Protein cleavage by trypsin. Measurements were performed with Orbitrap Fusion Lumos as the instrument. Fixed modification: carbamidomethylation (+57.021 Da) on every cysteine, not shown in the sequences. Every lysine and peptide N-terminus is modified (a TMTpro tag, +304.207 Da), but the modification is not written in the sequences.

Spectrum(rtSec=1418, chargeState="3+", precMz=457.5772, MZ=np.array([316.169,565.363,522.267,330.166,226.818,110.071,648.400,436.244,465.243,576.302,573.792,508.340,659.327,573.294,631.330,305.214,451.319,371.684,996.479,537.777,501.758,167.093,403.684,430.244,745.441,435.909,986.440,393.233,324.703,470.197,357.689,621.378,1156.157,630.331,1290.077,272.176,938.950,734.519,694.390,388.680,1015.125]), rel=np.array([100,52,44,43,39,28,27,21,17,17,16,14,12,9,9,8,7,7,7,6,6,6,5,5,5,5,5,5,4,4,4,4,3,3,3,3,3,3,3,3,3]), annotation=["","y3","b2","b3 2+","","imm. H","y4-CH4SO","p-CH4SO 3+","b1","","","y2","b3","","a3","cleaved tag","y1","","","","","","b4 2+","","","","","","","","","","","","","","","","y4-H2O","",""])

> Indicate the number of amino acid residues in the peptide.
It contains 7 residues.

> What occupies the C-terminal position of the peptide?
The residue is lysine (K).

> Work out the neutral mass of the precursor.
That works out to 1369.710 Da: (m/z − 1.00728) × 3.

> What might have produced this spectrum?
CGHM(ox)GGK [confident, 99%]

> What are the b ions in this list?
b1, b2, b3 and b4.